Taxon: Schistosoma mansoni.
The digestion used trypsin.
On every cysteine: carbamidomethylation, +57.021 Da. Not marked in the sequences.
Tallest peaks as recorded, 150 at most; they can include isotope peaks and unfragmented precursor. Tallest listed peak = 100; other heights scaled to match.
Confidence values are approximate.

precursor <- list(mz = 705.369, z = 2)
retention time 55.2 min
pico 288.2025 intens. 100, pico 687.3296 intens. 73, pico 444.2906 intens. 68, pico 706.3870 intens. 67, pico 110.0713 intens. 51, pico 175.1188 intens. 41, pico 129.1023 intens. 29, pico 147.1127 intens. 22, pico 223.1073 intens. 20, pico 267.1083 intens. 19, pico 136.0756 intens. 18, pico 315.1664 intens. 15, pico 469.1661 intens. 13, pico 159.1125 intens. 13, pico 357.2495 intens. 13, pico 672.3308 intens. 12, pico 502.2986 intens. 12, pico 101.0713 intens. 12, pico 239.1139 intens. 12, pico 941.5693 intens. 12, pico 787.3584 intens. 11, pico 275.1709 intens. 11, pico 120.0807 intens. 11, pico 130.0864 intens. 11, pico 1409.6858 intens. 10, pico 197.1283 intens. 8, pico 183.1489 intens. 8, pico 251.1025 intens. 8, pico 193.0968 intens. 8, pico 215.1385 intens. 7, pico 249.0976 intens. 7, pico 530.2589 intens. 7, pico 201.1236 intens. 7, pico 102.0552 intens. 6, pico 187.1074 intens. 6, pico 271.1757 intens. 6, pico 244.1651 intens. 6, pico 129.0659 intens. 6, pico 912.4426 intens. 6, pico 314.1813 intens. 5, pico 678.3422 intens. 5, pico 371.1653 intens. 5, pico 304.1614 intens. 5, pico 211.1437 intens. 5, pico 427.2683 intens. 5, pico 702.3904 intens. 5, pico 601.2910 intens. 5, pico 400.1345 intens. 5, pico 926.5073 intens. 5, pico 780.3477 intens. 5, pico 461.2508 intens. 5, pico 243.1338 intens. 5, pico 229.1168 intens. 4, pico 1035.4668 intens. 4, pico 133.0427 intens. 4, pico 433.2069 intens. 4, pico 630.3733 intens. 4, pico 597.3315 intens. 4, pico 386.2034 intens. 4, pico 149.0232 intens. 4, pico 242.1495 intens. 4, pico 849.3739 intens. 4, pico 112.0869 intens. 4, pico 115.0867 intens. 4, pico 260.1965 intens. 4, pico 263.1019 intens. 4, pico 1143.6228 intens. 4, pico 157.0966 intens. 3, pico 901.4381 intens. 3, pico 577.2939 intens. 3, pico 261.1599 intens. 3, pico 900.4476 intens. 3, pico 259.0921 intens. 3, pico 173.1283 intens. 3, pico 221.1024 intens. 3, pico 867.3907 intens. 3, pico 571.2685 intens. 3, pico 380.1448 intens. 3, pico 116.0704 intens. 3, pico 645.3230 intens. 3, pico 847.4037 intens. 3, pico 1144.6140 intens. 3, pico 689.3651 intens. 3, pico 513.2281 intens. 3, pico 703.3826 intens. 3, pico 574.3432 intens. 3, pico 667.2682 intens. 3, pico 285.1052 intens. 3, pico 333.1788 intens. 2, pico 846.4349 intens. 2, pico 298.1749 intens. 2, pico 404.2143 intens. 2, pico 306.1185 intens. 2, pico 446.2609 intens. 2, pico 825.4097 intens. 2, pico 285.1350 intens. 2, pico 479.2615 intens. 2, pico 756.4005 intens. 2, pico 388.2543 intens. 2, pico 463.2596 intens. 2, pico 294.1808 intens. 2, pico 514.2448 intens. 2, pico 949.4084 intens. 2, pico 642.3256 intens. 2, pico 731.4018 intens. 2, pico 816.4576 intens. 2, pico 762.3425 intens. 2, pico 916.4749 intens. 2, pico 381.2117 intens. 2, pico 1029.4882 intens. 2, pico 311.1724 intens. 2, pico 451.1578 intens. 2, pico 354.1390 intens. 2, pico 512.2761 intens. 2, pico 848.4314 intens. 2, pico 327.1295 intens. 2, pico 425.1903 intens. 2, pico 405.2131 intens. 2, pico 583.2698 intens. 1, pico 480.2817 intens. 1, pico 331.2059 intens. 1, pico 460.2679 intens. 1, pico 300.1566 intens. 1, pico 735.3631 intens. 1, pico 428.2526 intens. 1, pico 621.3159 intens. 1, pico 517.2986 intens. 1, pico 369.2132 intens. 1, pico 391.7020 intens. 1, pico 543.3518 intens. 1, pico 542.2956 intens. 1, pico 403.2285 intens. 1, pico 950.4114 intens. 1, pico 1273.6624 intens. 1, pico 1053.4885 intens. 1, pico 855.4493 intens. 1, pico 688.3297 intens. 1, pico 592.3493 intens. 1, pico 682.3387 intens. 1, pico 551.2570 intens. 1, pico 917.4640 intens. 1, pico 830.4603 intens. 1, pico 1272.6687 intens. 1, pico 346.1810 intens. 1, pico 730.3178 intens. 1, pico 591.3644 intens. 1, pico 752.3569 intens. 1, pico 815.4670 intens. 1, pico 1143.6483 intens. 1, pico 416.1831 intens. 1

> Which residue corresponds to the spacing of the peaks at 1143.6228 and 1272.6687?
The residue mass of glutamate (E) is 129.0426, which matches the gap of 129.0459.

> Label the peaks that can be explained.
102.0552 = immonium E, 110.0713 = immonium H, 129.1023 = y1-H2O, 130.0864 = y1-NH3, 147.1127 = y1, 239.1139 = a2, 249.0976 = b2-H2O, 260.1965 = y2, 267.1083 = b2, 298.1749 = SPI internal, 354.1390 = b3, 357.2495 = y3, 425.1903 = b8-H2O++, 451.1578 = b4-H2O, 469.1661 = b4, 543.3518 = y5, 667.2682 = b6, 752.3569 = a7, 762.3425 = b7-H2O, 780.3477 = b7, 849.3739 = b8-H2O, 867.3907 = b8, 941.5693 = y9, 1035.4668 = b10-H2O, 1053.4885 = b10, 1143.6228 = y11, 1272.6687 = y12, 1273.6624 = y12 13C

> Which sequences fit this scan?
* HESDPTLSVSPIK - 0.99
Likely co-fragmented peptide: SYEEIDAAPEER, 2+, precursor 704.81. Ions: 175.1188 = y1, 251.1025 = b2, 304.1614 = y2, 380.1448 = b3, 433.2069 = y3, 530.2589 = y4, 601.2910 = y5, 672.3308 = y6, 787.3584 = y7, 1029.4882 = y9